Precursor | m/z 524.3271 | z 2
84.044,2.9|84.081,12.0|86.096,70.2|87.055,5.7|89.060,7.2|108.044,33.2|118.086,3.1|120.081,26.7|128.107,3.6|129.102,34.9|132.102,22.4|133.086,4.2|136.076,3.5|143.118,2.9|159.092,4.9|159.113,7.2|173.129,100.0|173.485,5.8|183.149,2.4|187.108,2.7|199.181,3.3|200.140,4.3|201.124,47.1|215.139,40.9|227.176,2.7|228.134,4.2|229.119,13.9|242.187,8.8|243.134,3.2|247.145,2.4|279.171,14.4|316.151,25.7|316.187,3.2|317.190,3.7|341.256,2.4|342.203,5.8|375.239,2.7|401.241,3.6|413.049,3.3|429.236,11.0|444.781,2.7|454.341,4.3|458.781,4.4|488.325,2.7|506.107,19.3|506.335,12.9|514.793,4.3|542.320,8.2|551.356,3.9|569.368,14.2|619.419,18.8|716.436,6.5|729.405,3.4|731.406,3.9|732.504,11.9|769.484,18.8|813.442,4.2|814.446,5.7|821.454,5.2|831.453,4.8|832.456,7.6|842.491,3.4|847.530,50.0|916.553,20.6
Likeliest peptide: SLDLLKVFL
Match confidence: 0.99
Molecular formula: C51H86N10O13; Theoretical neutral mass: 1046.6376 Da; Precursor mass error: +2.0 ppm; Intensity explained: 66%; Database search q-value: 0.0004; Protein: GTP-binding protein 2 (GTPBP2, Q9BX10); Location: 381-389; Observed mass: 1046.640 Da
Matched peaks: 173.13 a2; 86.10 imm(L/I); 847.53 y7; 201.12 b2; 120.08 imm(F); 316.15 b3; 132.10 y1; 916.55 b8; 619.42 y5; 769.48 b7; 279.17 y2; 229.12 internal LD; 506.34 y4; 84.08 imm(K-NH3); 732.50 y6; 429.24 b4; 242.19 internal LK; 542.32 b5; 342.20 internal LDL; 458.78 b8++; 454.34 internal LLKV; 401.24 a4; 199.18 internal LL-CO; 227.18 internal LL; 488.33 y4-H2O; 375.24 internal KVF; 247.15 internal VF; 341.26 internal LKV

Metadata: Origin (species): Homo sapiens. Sample conditions: run type: fraction series; strain: SK-N-MC expressing HLA-A*02:01; material: cells; health: Ewing sarcoma; treatment: interferon gamma; dose: 100 IU/mL; time: 24 h; extract: HLA class I peptides (bb7.2 immunoprecipitation); fraction: 7. Peptides analyzed as is, no protease digest. The fragmentation method was HCD, and the measurements were made on Orbitrap Fusion.